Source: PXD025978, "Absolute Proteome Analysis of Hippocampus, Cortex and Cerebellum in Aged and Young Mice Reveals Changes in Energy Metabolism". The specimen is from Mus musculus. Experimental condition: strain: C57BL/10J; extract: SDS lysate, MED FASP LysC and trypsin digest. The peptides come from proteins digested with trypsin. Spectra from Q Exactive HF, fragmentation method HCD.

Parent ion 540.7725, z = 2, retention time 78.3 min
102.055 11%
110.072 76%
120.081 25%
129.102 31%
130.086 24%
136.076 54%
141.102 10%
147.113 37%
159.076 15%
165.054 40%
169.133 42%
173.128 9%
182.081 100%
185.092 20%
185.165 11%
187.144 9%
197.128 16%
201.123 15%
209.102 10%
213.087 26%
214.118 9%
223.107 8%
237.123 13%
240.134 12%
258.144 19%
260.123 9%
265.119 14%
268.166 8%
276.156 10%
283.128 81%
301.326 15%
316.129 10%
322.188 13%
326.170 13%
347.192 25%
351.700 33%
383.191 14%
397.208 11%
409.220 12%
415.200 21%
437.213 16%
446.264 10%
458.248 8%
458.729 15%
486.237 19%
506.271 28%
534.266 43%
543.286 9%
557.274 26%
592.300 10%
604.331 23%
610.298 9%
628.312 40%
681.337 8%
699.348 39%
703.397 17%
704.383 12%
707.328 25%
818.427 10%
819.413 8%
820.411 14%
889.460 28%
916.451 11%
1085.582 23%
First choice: APSMVAAAVTY
Confidence: 98%
PTMs: none; Formula: C48H77N11O15S; Explained intensity: 31%; Bonds covered: 6 of 10; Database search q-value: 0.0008; Organism: Mus musculus; Measured neutral mass: 1079.530 Da; Cleavage: one end was not made by the enzyme
Peaks accounted for: 136.076 is Y immonium | 141.102 is a2 | 182.081 is y1 | 214.118 is int(AAA) | 265.119 is y2-H2O | 283.128 is y2 | 415.200 is int(PSMV) | 486.237 is b5 | 557.274 is b6 | 610.298 is b7-H2O | 628.312 is b7 | 681.337 is b8-H2O | 699.348 is b8